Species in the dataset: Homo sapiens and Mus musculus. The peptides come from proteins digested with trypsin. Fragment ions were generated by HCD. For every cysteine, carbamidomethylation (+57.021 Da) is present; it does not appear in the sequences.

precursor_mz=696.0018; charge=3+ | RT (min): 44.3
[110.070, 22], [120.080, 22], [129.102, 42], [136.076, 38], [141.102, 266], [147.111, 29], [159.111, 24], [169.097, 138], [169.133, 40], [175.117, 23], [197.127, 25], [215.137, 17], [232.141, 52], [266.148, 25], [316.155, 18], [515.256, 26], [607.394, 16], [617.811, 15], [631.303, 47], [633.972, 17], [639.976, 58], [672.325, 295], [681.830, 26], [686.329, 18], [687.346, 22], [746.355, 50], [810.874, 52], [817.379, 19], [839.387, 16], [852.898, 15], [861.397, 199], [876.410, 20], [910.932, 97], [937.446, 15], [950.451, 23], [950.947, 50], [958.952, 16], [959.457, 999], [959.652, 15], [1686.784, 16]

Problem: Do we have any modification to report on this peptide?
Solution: The answer is no.

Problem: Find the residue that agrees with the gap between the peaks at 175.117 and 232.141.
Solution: The gap is 57.024, which matches glycine (G), residue mass 57.021.

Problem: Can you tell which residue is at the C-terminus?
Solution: It is arginine (R).

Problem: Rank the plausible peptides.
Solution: APPVTEEEWNRYVGPEGR (0.99)

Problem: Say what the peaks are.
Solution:
y16++	959.46
y17+++	672.33
a2	141.10
y14++	861.40
b2	169.10
y15++	910.93
y16+++	639.98
y13++	810.87
y2	232.14
y16-NH3++	950.95
y12++	746.36
internal PV-CO	169.13
Y immonium	136.08
y5	515.26
y11++	681.83
internal PV	197.13
b3	266.15
y1	175.12
y16-H2O++	950.45